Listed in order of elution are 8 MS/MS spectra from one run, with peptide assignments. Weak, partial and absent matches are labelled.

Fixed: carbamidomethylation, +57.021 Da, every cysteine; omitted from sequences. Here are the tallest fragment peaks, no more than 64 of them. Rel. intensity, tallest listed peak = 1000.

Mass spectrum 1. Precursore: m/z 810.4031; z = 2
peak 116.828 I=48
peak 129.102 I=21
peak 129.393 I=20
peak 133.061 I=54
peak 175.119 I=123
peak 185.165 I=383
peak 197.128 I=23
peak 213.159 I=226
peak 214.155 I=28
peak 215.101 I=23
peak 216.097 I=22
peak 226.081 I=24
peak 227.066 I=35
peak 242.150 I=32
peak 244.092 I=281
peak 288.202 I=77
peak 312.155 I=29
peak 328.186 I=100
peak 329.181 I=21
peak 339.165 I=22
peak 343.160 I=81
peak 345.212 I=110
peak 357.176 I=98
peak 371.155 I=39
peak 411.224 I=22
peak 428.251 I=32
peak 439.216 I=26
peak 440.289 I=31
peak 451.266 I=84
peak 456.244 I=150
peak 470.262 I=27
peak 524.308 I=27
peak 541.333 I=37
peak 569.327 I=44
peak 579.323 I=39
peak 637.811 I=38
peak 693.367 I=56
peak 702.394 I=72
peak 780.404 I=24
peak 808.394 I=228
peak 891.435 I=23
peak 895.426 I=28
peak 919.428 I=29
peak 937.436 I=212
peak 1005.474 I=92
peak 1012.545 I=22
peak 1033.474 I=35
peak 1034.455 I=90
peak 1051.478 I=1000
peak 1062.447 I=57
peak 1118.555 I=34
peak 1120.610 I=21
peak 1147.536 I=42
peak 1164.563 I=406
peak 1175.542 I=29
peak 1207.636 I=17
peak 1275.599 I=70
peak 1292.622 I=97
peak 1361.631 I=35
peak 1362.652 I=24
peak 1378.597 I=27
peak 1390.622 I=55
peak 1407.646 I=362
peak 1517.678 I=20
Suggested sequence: LVDQINES(+27.99)NQYIR [90%]
Formula: C69H110N20O25; Mass error: -2.1 ppm; Bond coverage: 11 of 12; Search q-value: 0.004
Explained peaks: 1051.478 y8, 1164.563 y9, 185.165 a2, 1407.646 y11, 244.092 internal DQ, 808.394 y6, 213.159 b2, 937.436 y7, 456.244 b4, 175.119 y1, 328.186 b3, 357.176 internal DQI, 1292.622 y10, 1034.455 y8-NH3, 451.266 y3, 343.160 internal VDQ, 288.202 y2, 1275.599 y10-NH3, 693.367 y5, 1390.622 y11-NH3, 569.327 b5, 1147.536 y9-NH3, 579.323 y4, 637.811 y10-H2O(2+), 541.333 a5, 1033.474 y8-H2O, 428.251 a4, 242.150 internal QI, 919.428 y7-H2O, 214.155 internal QI-CO, 439.216 b4-NH3, 215.101 internal VD, 216.097 internal DQ-CO

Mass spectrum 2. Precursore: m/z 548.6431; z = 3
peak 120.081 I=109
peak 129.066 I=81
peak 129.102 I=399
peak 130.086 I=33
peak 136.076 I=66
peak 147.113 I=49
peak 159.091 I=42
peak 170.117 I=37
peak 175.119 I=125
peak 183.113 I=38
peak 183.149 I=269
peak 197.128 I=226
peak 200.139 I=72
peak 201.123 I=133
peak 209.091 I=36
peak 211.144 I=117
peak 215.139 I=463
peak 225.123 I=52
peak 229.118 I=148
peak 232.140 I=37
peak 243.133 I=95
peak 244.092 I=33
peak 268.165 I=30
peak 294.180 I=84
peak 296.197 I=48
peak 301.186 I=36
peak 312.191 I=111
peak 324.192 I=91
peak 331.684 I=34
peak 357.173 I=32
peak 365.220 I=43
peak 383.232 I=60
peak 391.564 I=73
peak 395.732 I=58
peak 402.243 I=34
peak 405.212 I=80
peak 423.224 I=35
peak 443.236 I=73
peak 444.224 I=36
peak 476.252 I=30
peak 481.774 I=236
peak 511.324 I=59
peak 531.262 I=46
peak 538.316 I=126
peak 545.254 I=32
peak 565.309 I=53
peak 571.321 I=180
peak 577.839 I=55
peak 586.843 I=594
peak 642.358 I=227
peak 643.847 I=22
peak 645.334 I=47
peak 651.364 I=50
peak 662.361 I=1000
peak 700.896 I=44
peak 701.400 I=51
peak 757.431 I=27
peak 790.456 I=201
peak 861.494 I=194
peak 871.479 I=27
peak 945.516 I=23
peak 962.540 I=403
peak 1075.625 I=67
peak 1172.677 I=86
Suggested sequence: EIVEPITAKPYLNR selected as M+1 [99%]
Formula: C75H123N19O22; Bond coverage: 11 of 13; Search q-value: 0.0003
Explained peaks: 662.361 y5, 586.843 y10(2+), 215.139 a2, 962.540 y8, 183.149 internal PI-CO, 481.774 y8(2+), 642.358 y11-H2O(2+), 790.456 y6, 861.494 y7, 229.118 internal VE, 201.123 internal VE-CO, 538.316 y9(2+), 175.119 y1, 211.144 internal PI, 312.191 internal PIT, 243.133 b2, 324.192 b3-H2O, 1172.677 y10, 294.180 internal PIT-H2O, 200.139 internal AK, 1075.625 y9, 136.076 Imm-Y, 383.232 internal PITA, 511.324 internal PITAK, 395.732 y6(2+), 577.839 y10-H2O(2+), 565.309 y4, 225.123 b2-H2O, 701.400 y12(2+) isotope, 651.364 y11(2+), 645.334 y5-NH3, 700.896 y12(2+), 301.186 internal TAK, 402.243 y3, 331.684 y5(2+), 945.516 y8-NH3

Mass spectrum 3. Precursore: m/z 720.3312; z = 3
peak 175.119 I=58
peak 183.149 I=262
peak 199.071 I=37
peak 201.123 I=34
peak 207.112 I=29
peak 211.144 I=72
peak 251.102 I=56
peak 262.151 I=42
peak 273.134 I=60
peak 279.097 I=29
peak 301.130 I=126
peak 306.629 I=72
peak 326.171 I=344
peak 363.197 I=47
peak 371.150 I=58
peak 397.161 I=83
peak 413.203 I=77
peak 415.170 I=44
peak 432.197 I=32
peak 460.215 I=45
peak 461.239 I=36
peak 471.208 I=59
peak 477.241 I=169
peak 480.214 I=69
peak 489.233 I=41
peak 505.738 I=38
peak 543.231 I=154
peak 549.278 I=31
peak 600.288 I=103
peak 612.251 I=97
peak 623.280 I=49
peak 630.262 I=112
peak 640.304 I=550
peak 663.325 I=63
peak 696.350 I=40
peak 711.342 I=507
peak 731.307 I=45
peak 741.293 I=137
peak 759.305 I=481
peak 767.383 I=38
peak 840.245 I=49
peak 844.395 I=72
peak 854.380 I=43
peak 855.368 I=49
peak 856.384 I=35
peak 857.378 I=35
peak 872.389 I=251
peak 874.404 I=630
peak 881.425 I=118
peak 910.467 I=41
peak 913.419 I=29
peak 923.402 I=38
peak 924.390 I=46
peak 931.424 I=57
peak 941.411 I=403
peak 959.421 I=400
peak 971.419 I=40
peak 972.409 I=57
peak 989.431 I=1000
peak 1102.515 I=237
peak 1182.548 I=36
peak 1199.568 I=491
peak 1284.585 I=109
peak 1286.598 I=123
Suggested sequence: HYNQSELSPIDYAYNTSR selected as M+1 [99%]
Formula: C94H136N26O33; Bond coverage: 16 of 17; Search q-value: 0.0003
Explained peaks: 989.431 y8, 874.404 y7, 640.304 y5, 711.342 y6, 1199.568 y10, 759.305 b6, 941.411 b8-H2O, 959.421 b8, 326.171 internal PID, 183.149 internal PI-CO, 872.389 b7, 1102.515 y9, 477.241 y4, 543.231 b4, 741.293 b6-H2O, 301.130 b2, 1286.598 y11, 630.262 b5, 1284.585 b11, 600.288 y10(2+), 612.251 b5-H2O, 397.161 b3-H2O, 413.203 internal SPID, 211.144 internal PI, 306.629 b5-H2O(2+), 844.395 a7, 480.214 b8(2+), 273.134 a2, 471.208 b8-H2O(2+), 175.119 y1, 371.150 b6-H2O(2+), 972.409 y8-NH3, 931.424 a8, 251.102 internal DY-CO, 855.368 b7-NH3, 623.280 y5-NH3, 363.197 y3, 731.307 a6, 460.215 y4-NH3, 415.170 b3, 854.380 b7-H2O, 262.151 y2, 489.233 internal PIDY, 971.419 y8-H2O, 1182.548 y10-NH3, 857.378 y7-NH3, 201.123 internal LS, 279.097 internal DY

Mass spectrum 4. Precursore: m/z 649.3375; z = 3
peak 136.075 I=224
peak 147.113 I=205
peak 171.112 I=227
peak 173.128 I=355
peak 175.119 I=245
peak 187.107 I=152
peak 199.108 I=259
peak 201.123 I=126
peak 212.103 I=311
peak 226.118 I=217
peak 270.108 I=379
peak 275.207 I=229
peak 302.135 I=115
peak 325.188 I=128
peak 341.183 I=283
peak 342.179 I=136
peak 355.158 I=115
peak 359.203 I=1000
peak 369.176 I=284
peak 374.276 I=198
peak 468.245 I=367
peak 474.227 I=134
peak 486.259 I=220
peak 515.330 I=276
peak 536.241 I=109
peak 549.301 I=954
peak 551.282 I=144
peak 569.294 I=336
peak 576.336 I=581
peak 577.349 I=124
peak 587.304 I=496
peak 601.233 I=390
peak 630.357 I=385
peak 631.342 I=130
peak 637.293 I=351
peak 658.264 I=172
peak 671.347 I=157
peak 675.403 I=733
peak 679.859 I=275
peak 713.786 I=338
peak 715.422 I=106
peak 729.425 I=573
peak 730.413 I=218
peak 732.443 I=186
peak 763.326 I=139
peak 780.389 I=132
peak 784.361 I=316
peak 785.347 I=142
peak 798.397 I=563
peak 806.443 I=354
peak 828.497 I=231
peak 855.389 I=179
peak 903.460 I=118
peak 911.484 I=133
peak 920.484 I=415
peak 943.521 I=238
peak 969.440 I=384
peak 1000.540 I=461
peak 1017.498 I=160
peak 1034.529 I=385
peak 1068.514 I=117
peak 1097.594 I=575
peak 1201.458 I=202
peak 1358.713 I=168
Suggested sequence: TPSSITPNLNNMVSDVKK selected as M+1 [98%]
Formula: C82H141N23O29S; Bond coverage: 12 of 17; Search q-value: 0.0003
Explained peaks: 675.403 y6, 576.336 y5, 798.397 b8, 587.304 b6, 920.484 y8, 1034.529 y9, 468.245 b5-H2O, 806.443 y7, 569.294 b6-H2O, 679.859 y12(2+), 199.108 b2, 275.207 y2, 171.112 a2, 486.259 b5, 147.113 y1, 374.276 y3, 1358.713 y12, 1017.498 y9-NH3, 671.347 y12-NH3(2+), 342.179 internal NLN, 911.484 b9, 780.389 b8-H2O, 325.188 internal PNL, 903.460 y8-NH3, 302.135 internal VSD, 355.158 b4-H2O

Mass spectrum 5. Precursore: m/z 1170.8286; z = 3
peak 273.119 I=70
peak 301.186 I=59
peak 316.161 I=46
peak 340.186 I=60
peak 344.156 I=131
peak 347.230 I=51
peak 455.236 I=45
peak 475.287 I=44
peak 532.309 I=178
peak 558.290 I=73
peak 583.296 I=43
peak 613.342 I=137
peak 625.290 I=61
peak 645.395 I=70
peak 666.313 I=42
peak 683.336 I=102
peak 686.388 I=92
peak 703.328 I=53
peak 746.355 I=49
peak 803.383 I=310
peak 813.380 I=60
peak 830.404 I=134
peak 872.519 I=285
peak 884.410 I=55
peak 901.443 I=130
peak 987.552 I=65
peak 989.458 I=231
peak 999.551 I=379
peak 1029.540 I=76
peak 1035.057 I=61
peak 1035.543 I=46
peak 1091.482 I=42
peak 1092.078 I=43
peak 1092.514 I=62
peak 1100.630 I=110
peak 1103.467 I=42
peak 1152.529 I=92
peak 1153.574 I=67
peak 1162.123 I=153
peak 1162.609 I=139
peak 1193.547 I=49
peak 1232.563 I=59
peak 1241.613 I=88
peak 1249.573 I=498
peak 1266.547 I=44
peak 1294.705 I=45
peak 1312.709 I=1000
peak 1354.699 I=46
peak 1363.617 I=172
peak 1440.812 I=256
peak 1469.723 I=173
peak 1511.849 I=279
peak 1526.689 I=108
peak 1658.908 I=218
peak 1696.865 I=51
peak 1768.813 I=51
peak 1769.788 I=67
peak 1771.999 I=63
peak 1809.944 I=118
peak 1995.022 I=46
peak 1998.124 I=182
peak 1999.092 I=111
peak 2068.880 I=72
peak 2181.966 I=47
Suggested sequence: ASQGASTDEMYWLANDNQYNPYWGYQNGHK selected as M+2 [40%]; or ASQGASTDEMYWLANDN(+0.98)QYNPYWGYQNGHK selected as M+1 [25%]; or ASQGASTDEMYWLAN(+0.98)DNQYNPYWGYQNGHK selected as M+1 [10%]; or ASQGASTDEMYWLANDNQ(+0.98)YNPYWGYQNGHK selected as M+1 [5%]; or another sequence or form [20%]
A deamidated peptide is hard to tell from a heavier isotope of the unmodified one.
Explained peaks (first sequence): 1249.573 y10, 803.383 y7, 989.458 y8, 1363.617 y11, 344.156 b4, 1526.689 y12, 1152.529 y9, 2068.880 y17, 273.119 internal SQG, 625.290 y10(2+), 1232.563 y10-NH3, 1768.813 y14, 746.355 y6, 2181.966 y18, 316.161 a4, 455.236 y4, 583.296 y5, 1091.482 y18(2+)

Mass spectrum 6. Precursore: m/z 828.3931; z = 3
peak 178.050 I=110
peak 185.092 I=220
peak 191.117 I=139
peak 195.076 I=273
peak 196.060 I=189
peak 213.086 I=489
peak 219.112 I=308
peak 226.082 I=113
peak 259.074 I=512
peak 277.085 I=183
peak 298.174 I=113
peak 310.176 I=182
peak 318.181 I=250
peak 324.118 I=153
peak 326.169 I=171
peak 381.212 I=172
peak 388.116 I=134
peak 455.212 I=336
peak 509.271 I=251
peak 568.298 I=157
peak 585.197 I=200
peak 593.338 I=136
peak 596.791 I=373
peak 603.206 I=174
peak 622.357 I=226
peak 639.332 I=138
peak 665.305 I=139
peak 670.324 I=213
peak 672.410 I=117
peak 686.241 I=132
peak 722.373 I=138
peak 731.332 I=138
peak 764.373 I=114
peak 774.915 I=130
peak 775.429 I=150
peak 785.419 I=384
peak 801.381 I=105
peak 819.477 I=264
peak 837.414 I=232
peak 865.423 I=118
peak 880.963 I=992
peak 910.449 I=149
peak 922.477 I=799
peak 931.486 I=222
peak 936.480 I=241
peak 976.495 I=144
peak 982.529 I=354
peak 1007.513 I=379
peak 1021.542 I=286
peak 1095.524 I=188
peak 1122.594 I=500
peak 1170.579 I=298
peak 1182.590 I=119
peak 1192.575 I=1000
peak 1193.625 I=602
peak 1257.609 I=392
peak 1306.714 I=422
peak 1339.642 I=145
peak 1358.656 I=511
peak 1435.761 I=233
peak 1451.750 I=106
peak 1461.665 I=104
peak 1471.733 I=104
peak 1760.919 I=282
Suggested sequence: EM(+15.99)ENTTPDLELATVHYLGAAYK selected as M+1 [65%]; or EM(+15.99)EN(+0.98)TTPDLELATVHYLGAAYK [35%]
A deamidated peptide is hard to tell from a heavier isotope of the unmodified one.
Explained peaks (first sequence): 880.963 y16(2+), 922.477 y8, 1193.625 y11, 259.074 b2-H2O, 1122.594 y10, 213.086 b2-CH4SO, 1306.714 y12, 785.419 y7, 455.212 internal PDLE, 1021.542 y9, 1760.919 y16, 509.271 y5, 1435.761 y13, 622.357 y6, 931.486 y17(2+), 277.085 b2, 310.176 y2, 603.206 b5-H2O, 381.212 y3, 326.169 internal PDL, 568.298 internal PDLEL, 639.332 internal PDLELA, 388.116 b3-H2O

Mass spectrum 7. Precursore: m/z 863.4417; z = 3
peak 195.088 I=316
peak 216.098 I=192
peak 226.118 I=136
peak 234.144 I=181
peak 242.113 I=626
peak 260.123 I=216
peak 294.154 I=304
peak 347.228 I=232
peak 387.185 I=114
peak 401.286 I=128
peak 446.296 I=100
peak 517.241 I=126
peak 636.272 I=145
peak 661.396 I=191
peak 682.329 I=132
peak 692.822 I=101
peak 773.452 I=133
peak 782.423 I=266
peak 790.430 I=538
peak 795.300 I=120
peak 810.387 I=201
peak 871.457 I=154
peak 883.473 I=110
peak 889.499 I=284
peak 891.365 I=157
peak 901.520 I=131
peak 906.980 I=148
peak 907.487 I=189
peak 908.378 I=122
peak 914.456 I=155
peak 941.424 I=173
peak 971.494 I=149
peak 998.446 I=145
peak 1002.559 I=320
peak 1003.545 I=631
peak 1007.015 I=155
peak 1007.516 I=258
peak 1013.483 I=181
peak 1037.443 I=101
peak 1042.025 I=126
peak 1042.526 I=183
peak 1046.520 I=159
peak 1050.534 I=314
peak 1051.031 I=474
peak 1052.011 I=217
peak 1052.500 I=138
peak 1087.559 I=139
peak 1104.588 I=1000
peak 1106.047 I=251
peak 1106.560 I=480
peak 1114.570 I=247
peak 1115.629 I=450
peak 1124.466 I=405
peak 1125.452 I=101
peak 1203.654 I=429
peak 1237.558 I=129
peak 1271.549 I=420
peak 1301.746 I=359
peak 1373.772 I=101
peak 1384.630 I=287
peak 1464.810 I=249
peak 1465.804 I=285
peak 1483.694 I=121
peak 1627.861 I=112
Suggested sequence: STAVQSAEANYYSVLTQKEDLLR selected as M+2 [99%]
Formula: C112H180N30O40; Bond coverage: 15 of 22; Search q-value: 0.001
Explained peaks: 242.113 b3-H2O, 1051.031 y18(2+) isotope, 1115.629 y9, 1301.746 y11, 1002.559 y8, 1050.534 y18(2+), 1465.804 y12 isotope, 1007.516 y17(2+) isotope, 1106.047 y19-NH3(2+), 1464.810 y12, 1114.570 y19(2+), 260.123 b3, 907.487 y15(2+) isotope, 1042.526 y18-NH3(2+) isotope, 941.424 b10-H2O, 1007.015 y17(2+), 871.457 y14(2+), 971.494 b18(2+), 906.980 y15(2+), 773.452 y6, 901.520 y7, 401.286 y3, 1042.025 y18-NH3(2+), 1627.861 y13

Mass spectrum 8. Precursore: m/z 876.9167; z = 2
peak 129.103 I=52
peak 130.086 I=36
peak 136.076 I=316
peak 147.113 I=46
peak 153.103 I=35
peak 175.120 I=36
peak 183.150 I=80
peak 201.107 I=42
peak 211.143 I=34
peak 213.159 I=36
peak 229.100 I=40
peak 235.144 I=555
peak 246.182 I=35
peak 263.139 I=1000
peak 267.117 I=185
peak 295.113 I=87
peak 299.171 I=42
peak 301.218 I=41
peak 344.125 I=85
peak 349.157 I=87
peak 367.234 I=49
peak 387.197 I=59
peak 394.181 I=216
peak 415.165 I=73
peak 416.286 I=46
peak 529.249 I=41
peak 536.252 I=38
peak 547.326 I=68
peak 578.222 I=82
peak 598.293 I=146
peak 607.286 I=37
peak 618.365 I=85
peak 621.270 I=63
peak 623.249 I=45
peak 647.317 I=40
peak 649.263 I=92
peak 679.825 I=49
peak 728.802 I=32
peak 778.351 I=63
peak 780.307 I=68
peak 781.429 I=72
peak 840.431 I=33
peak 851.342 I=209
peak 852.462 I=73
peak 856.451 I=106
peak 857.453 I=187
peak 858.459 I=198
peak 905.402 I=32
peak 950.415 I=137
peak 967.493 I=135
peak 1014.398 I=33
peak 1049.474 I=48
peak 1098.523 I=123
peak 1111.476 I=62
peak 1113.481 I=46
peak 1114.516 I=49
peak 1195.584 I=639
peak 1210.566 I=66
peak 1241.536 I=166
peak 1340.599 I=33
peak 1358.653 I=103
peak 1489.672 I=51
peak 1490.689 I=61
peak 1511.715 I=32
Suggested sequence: VYMYPMDAYAMAVVK selected as M+1 [99%]
Formula: C81H122N16O21S3; Bond coverage: 12 of 14; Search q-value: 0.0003
Explained peaks: 263.139 b2, 1195.584 y11, 235.144 a2, 136.076 Imm-Y, 394.181 b3, 267.117 internal YM-CO, 598.293 y11(2+), 967.493 y9, 1098.523 y10, 1358.653 y12, 649.263 internal PMDAYA, 295.113 internal YM, 344.125 internal PMD, 618.365 y6, 415.165 internal PMDA, 852.462 y8, 781.429 y7, 547.326 y5, 129.103 y1-H2O, 1489.672 y13, 679.825 y12(2+), 416.286 y4, 147.113 y1, 201.107 internal PM-CO, 229.100 internal PM, 130.086 y1-NH3, 246.182 y2

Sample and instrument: In terms of species, the sample is from Segatella baroniae B14. Conditions of this sample: strain: B14; material: cells; medium: M2-B. Digestion was done with trypsin. How were the spectra acquired? On Q Exactive HF, using HCD.